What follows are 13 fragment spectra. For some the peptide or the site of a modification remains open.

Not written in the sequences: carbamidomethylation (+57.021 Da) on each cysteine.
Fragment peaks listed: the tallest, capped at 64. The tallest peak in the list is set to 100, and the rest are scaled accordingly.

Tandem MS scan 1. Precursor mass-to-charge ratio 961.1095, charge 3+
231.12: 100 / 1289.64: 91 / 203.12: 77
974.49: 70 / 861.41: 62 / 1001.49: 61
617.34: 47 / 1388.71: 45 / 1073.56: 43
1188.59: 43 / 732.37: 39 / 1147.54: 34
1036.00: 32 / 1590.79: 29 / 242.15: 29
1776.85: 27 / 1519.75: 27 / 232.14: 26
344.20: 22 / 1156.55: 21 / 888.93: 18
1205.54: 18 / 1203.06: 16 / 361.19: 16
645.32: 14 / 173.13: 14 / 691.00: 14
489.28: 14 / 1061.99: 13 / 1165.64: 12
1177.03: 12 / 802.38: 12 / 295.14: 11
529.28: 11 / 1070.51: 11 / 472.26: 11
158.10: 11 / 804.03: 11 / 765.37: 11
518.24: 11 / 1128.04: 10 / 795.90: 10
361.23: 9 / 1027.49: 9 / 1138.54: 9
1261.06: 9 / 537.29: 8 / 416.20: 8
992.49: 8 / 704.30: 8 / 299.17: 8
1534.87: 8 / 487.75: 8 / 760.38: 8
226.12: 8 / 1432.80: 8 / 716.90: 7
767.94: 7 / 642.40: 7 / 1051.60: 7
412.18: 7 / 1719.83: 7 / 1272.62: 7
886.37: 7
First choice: MVIQGPSS(ph)PQGEAMVTDVLEDQKEGR - 0.98
Theoretical neutral mass: 2880.3035 Da | Intensity explained: 79%
Assignments: 232.14 [y2], 361.19 [y3], 489.28 [y4], 617.34 [y5], 732.37 [y6], 861.41 [y7], 974.49 [y8], 487.75 [y8 2+], 1073.56 [y9], 537.29 [y9 2+], 1188.59 [y10], 1289.64 [y11], 645.32 [y11 2+], 1388.71 [y12], 1519.75 [y13], 760.38 [y13 2+], 1590.79 [y14], 795.90 [y14 2+], 1719.83 [y15], 1776.85 [y16], 888.93 [y16 2+], 1001.49 [y18 2+], 1177.03 [y21 2+], 1205.54 [y22 2+], 231.12 [b2], 344.20 [b3], 472.26 [b4], 529.28 [b5], 1272.62 [y11-NH3], 1036.00 [y19-H3PO4 2+], 1128.04 [y21-H3PO4 2+], 1156.55 [y22-H3PO4 2+], 203.12 [a2], 226.12 [int(PQ)], 242.15 [int(IQ)], 299.17 [int(IQG)], 412.18 [int(PQGE)]

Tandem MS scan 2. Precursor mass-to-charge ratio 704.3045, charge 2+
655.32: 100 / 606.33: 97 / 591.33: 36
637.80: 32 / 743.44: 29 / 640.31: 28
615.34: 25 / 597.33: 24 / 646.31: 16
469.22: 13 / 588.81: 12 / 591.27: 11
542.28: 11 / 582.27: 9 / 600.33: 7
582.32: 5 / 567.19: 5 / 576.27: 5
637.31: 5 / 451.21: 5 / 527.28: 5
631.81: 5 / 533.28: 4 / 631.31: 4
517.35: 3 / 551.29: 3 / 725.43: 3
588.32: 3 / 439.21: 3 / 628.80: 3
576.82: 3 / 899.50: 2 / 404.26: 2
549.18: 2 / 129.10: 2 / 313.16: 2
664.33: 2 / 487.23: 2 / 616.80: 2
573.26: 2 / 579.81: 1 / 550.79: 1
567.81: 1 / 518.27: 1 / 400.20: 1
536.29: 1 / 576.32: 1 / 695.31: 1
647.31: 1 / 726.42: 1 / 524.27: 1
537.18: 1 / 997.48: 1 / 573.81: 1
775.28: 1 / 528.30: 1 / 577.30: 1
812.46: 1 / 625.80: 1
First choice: SS(ph)RSS(ph)PELTRK - 0.50; alternatively S(ph)SRSS(ph)PELTRK - 0.50
Assignments (best match): 404.26 [y3], 517.35 [y4], 743.44 [y6], 997.48 [y8], 129.10 [y1-H2O], 725.43 [y6-H2O], 812.46 [y7-H3PO4], 899.50 [y8-H3PO4], 528.30 [y9-H3PO4 2+], 313.16 [b3-H3PO4], 400.20 [b4-H3PO4], 567.19 [b5-H3PO4], 582.27 [b10-H3PO4 2+], 655.32 [parent-H3PO4 2+], 726.42 [y6-H2O 13C]

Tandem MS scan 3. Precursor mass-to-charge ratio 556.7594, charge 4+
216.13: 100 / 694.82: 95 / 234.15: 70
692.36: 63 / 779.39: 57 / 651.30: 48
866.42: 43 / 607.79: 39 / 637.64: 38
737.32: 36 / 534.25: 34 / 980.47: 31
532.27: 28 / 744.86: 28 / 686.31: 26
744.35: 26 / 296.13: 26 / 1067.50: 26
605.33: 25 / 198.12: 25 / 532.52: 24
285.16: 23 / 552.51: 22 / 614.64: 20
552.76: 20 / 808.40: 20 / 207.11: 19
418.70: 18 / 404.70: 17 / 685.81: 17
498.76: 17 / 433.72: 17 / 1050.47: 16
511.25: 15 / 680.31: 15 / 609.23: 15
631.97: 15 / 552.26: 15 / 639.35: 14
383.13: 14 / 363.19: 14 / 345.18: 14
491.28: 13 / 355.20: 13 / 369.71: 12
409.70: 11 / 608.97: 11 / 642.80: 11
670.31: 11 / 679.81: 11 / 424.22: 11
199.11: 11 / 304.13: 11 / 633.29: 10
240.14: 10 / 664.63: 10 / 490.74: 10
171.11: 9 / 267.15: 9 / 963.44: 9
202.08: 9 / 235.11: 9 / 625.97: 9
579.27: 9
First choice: SKS(ph)PEKVSSFSNSSSNKESK - 0.98
Theoretical neutral mass: 2223.0056 Da | Intensity explained: 86%
Assignments: 234.15 [y2], 363.19 [y3], 491.28 [y4], 605.33 [y5], 692.36 [y6], 779.39 [y7], 866.42 [y8], 433.72 [y8 2+], 980.47 [y9], 490.74 [y9 2+], 1067.50 [y10], 534.25 [y10 2+], 607.79 [y11 2+], 651.30 [y12 2+], 694.82 [y13 2+], 744.35 [y14 2+], 808.40 [y15 2+], 614.64 [y17 3+], 670.31 [y18 3+], 216.13 [b2], 383.13 [b3], 609.23 [b5], 737.32 [b6], 418.70 [b7 2+], 579.27 [b10 2+], 679.81 [b12 2+], 345.18 [y3-H2O], 963.44 [y9-NH3], 1050.47 [y10-NH3], 642.80 [y12-NH3 2+], 685.81 [y13-H2O 2+], 686.31 [y13-NH3 2+], 198.12 [b2-H2O], 199.11 [b2-NH3], 285.16 [b3-H3PO4], 511.25 [b5-H3PO4], 639.35 [b6-H3PO4], 369.71 [b7-H3PO4 2+], 409.70 [b7-H2O 2+], 532.27 [parent-H3PO4 4+], 552.26 [parent-H2O 4+], 552.51 [parent-NH3 4+], 202.08 [int(SN)], 207.11 [int(SF-CO)], 235.11 [int(SF)], 355.20 [int(PEK)], 532.52 [parent-H3PO4 4+ 13C], 552.76 [parent-NH3 4+ 13C], 680.31 [b12 2+ 13C], 744.86 [y14 2+ 13C]

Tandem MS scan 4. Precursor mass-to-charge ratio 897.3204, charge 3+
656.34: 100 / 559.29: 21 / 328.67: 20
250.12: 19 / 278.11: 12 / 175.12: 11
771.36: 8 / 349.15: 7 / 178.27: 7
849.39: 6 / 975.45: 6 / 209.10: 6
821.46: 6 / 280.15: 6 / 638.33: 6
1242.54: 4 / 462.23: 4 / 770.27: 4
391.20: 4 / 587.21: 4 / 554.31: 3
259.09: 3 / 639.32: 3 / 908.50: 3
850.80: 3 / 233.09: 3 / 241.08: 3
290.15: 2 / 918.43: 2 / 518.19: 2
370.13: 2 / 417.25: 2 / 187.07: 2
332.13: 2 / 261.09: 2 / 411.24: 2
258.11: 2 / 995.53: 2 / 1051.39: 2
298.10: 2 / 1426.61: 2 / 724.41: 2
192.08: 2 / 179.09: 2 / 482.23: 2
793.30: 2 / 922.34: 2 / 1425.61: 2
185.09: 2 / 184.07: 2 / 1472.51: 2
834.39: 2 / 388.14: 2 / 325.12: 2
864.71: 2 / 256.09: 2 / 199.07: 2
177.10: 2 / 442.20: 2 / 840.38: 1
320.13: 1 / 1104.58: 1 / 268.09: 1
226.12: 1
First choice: NYAGEEEEEGS(ph)GSS(ph)EGFDPPATDR - 0.35; alternatively NYAGEEEEEGSGS(ph)S(ph)EGFDPPATDR - 0.35; alternatively NYAGEEEEEGS(ph)GS(ph)SEGFDPPATDR - 0.25
Assignments (best match): 175.12 [y1], 290.15 [y2], 391.20 [y3], 462.23 [y4], 559.29 [y5], 280.15 [y5 2+], 656.34 [y6], 328.67 [y6 2+], 771.36 [y7], 918.43 [y8], 975.45 [y9], 278.11 [b2], 349.15 [b3], 793.30 [b7], 922.34 [b8], 1051.39 [b9], 638.33 [y6-H2O], 639.32 [y6-NH3], 261.09 [b2-NH3], 332.13 [b3-NH3], 518.19 [b5-NH3], 250.12 [a2], 187.07 [int(GE)], 241.08 [int(EE-H2O)], 258.11 [int(AGE)], 259.09 [int(EE)], 320.13 [int(GFD)], 370.13 [int(EEE-H2O)], 388.14 [int(EEE)], 482.23 [int(PPATD)]

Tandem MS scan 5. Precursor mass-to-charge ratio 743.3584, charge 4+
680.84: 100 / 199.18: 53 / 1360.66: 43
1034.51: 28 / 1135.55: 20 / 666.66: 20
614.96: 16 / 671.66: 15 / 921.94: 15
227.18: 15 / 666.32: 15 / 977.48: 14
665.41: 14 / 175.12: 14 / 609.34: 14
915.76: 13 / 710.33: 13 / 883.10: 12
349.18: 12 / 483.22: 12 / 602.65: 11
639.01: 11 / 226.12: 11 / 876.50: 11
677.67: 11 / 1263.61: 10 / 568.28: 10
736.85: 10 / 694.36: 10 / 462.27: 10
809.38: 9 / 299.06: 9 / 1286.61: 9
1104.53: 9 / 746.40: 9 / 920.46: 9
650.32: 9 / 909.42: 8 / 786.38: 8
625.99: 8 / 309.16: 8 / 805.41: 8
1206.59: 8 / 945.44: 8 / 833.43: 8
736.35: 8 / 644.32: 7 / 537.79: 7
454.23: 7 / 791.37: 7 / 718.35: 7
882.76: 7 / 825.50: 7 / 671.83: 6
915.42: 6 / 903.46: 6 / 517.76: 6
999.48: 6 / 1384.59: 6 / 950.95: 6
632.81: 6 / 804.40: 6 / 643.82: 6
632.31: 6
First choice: LLGSKS(ph)PGPGPGPGAGAEPGATGGSSHFISSR - 0.75; alternatively LLGS(ph)KSPGPGPGPGAGAEPGATGGSSHFISSR - 0.25
Assignments (best match): 175.12 [y1], 349.18 [y3], 462.27 [y4], 609.34 [y5], 746.40 [y6], 833.43 [y7], 920.46 [y8], 977.48 [y9], 1034.51 [y10], 517.76 [y10 2+], 1135.55 [y11], 568.28 [y11 2+], 1206.59 [y12], 1263.61 [y13], 632.31 [y13 2+], 1360.66 [y14], 680.84 [y14 2+], 454.23 [y14 3+], 809.38 [y17 2+], 921.94 [y20 2+], 614.96 [y20 3+], 1104.53 [y25 2+], 915.42 [y30 3+], 227.18 [b2], 666.32 [b6], 671.83 [y14-H2O 2+], 736.35 [y15-H2O 2+], 876.50 [b10-H3PO4], 632.81 [b14-H2O 2+], 199.18 [a2], 226.12 [int(PGA)], 309.16 [int(PGPG)], 483.22 [int(PGAGAE)], 736.85 [y15-H2O 2+ 13C], 915.76 [y30 3+ 13C]

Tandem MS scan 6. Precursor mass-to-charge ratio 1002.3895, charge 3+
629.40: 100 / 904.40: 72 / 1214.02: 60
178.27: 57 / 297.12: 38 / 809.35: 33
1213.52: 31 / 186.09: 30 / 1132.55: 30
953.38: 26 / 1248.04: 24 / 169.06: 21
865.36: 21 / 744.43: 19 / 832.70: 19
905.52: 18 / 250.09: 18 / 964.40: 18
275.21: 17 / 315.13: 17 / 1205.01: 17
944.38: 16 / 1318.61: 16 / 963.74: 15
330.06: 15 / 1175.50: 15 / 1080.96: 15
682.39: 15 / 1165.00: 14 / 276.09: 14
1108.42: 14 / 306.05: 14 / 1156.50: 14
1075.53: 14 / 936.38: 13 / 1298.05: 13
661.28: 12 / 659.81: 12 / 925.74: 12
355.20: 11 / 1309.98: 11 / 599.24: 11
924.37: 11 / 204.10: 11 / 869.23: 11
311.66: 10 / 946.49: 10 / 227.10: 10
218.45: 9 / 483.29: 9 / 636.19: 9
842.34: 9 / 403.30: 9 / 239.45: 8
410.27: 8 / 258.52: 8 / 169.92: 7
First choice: unassigned

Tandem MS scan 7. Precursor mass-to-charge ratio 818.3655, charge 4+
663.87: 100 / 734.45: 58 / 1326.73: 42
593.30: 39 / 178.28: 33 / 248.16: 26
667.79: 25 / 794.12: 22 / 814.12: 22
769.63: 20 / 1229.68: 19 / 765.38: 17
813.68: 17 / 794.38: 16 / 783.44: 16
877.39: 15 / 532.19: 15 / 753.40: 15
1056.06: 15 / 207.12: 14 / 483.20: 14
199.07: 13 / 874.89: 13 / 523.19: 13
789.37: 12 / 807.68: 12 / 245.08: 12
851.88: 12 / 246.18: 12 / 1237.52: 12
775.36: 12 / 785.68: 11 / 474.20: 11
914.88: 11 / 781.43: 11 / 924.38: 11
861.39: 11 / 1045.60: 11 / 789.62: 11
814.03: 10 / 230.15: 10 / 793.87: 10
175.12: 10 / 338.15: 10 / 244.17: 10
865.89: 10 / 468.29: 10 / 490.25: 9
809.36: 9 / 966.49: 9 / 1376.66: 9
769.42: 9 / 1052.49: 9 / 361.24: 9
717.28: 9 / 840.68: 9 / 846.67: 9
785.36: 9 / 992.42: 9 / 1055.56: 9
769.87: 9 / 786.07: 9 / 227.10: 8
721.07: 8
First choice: unidentified

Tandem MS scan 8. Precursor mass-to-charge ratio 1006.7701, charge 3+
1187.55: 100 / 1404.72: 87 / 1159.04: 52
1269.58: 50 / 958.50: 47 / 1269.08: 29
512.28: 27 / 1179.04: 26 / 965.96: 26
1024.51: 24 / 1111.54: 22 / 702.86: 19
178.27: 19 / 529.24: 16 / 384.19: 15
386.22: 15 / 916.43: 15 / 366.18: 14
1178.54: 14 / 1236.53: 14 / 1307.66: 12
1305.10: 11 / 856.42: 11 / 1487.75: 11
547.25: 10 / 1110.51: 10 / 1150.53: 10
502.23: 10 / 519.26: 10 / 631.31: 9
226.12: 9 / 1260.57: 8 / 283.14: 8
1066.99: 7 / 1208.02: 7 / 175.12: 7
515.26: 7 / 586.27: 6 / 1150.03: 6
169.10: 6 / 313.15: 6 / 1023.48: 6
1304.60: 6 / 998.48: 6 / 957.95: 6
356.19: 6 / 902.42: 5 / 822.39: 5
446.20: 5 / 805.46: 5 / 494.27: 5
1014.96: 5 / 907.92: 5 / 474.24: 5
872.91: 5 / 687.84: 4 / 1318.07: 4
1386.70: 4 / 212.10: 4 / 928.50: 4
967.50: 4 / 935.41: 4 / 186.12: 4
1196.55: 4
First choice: TGGPAYGPSSDVSTAS(ph)ETESEKREEPNR - 0.70; alternatively TGGPAYGPSSDVST(ph)ASETESEKREEPNR - 0.10; alternatively TGGPAYGPSSDVSTASETES(ph)EKREEPNR - 0.10
Assignments (best match): 175.12 [y1], 386.22 [y3], 515.26 [y4], 928.50 [y7], 687.84 [y11 2+], 1208.02 [y21 2+], 1236.53 [y22 2+], 1318.07 [y23 2+], 313.15 [b4], 384.19 [b5], 547.25 [b6], 822.39 [y14-H3PO4 2+], 872.91 [y15-H3PO4 2+], 916.43 [y16-H3PO4 2+], 965.96 [y17-H3PO4 2+], 1023.48 [y18-H3PO4 2+], 1066.99 [y19-H3PO4 2+], 1110.51 [y20-H3PO4 2+], 1159.04 [y21-H3PO4 2+], 1187.55 [y22-H3PO4 2+], 1269.08 [y23-H3PO4 2+], 1304.60 [y24-H3PO4 2+], 366.18 [b5-H2O], 529.24 [b6-H2O], 586.27 [b7-H2O], 356.19 [a5], 519.26 [a6], 169.10 [int(PA)], 212.10 [int(PN)], 226.12 [int(GPA)], 283.14 [int(GGPA)], 1269.58 [y23-H3PO4 2+ 13C], 1305.10 [y24-H3PO4 2+ 13C]

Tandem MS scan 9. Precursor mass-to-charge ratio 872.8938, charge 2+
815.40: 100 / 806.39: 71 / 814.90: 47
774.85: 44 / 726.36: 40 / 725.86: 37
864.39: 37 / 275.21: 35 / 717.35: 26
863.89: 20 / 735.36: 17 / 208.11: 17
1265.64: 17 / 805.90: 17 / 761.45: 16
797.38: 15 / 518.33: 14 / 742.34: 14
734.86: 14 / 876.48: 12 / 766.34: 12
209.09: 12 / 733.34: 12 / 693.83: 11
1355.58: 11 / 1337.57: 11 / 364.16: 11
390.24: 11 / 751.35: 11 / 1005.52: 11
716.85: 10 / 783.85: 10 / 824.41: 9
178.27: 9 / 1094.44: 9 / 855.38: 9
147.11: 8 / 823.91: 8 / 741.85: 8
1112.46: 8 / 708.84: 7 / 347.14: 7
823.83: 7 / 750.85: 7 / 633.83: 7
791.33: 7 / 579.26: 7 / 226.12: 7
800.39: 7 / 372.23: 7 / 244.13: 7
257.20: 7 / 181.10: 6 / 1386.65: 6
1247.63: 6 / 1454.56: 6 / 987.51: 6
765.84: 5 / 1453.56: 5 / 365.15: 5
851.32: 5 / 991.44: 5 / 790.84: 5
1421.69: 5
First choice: QPSS(ph)PYEDKDKDKK - 0.65; alternatively QPS(ph)SPYEDKDKDKK - 0.30
Assignments (best match): 147.11 [y1], 275.21 [y2], 390.24 [y3], 518.33 [y4], 761.45 [y6], 876.48 [y7], 1005.52 [y8], 1265.64 [y10], 226.12 [b2], 257.20 [y2-H2O], 372.23 [y3-H2O], 987.51 [y8-H2O], 1247.63 [y10-H2O], 1421.69 [y12-H3PO4], 208.11 [b2-H2O], 209.09 [b2-NH3], 1453.56 [b12-NH3], 750.85 [b13-H3PO4 2+], 790.84 [b13-H2O 2+], 791.33 [b13-NH3 2+], 823.91 [parent-H3PO4 2+], 863.89 [parent-H2O 2+], 864.39 [parent-NH3 2+], 751.35 [b13-H3PO4 2+ 13C], 824.41 [parent-H3PO4 2+ 13C], 1454.56 [b12-NH3 13C]

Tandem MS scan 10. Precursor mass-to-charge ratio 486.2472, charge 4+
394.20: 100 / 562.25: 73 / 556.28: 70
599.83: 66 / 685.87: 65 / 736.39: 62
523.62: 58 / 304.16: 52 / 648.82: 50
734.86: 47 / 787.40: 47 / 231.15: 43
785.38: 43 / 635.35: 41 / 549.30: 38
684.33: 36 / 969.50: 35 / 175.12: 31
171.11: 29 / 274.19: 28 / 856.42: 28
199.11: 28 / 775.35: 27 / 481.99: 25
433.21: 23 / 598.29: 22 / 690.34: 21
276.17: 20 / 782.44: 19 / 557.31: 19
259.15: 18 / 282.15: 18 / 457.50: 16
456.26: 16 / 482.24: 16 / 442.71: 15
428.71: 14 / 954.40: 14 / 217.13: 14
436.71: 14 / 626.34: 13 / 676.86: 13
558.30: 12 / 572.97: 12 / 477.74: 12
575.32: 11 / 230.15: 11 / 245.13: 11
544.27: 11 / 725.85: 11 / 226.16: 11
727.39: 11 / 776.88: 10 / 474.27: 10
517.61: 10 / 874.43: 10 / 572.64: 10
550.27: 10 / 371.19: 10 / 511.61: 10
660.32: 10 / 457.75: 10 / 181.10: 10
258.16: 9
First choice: KFPTTATKIS(ph)PKEEER - 0.99
Theoretical neutral mass: 1940.9609 Da | Intensity explained: 76%
Assignments: 175.12 [y1], 304.16 [y2], 433.21 [y3], 562.25 [y4], 690.34 [y5], 787.40 [y6], 394.20 [y6 2+], 954.40 [y7], 598.29 [y9 2+], 648.82 [y10 2+], 684.33 [y11 2+], 734.86 [y12 2+], 785.38 [y13 2+], 556.28 [y14 3+], 276.17 [b2], 474.27 [b4], 575.32 [b5], 856.42 [y7-H3PO4], 428.71 [y7-H3PO4 2+], 969.50 [y8-H3PO4], 549.30 [y9-H3PO4 2+], 599.83 [y10-H3PO4 2+], 635.35 [y11-H3PO4 2+], 685.87 [y12-H3PO4 2+], 725.85 [y12-H2O 2+], 736.39 [y13-H3PO4 2+], 258.16 [b2-H2O], 259.15 [b2-NH3], 456.26 [b4-H2O], 557.31 [b5-H2O], 481.99 [parent-NH3 4+], 171.11 [int(PT-CO)], 181.10 [int(PT-H2O)], 199.11 [int(PT)], 217.13 [int(FP-CO)], 226.16 [int(PK)], 230.15 [int(TK)], 245.13 [int(FP)], 371.19 [int(PTTA)], 482.24 [parent-NH3 4+ 13C]

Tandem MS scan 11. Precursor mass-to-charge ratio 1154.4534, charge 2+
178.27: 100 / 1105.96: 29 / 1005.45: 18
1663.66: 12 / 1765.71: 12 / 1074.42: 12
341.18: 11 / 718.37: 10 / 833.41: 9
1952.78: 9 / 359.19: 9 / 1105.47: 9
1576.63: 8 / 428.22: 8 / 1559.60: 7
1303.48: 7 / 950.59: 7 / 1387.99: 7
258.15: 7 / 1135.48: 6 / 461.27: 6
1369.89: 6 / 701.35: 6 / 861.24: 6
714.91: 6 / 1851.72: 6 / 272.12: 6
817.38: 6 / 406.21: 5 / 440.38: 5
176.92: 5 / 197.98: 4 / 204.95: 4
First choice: unassigned

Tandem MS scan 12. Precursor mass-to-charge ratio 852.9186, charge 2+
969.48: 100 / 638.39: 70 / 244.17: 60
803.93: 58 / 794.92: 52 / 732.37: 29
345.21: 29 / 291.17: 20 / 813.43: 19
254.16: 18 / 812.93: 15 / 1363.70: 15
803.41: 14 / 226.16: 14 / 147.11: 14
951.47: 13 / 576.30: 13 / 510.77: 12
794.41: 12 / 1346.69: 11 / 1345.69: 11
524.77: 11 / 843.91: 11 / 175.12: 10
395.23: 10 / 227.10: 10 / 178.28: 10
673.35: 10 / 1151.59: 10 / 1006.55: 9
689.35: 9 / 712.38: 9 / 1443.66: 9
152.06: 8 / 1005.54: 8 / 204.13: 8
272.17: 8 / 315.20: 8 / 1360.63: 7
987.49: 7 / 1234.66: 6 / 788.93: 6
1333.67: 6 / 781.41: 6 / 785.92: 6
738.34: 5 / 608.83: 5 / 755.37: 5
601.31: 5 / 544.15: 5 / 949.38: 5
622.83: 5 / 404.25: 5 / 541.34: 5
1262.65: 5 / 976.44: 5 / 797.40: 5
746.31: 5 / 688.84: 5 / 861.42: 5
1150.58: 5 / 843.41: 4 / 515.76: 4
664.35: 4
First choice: unidentified

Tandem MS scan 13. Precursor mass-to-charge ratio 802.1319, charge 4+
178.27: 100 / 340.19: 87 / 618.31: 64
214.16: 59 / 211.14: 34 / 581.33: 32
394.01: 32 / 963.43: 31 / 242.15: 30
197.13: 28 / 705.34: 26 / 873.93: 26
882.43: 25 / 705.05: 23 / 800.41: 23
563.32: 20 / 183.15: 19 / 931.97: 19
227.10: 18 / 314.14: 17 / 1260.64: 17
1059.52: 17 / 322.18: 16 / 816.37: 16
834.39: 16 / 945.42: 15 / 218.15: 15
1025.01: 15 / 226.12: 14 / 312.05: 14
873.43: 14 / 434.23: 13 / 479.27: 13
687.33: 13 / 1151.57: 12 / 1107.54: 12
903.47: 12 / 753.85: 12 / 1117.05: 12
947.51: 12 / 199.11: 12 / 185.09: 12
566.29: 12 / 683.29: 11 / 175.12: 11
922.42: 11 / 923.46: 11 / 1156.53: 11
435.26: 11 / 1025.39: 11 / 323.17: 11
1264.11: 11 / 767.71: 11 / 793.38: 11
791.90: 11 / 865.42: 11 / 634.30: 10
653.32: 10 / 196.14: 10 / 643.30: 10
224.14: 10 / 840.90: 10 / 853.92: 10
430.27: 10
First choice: unidentified

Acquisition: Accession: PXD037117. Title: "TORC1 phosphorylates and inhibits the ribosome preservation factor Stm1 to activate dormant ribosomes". Species listed for the study: Saccharomyces cerevisiae and Homo sapiens. MS/MS acquired on Orbitrap Fusion Lumos.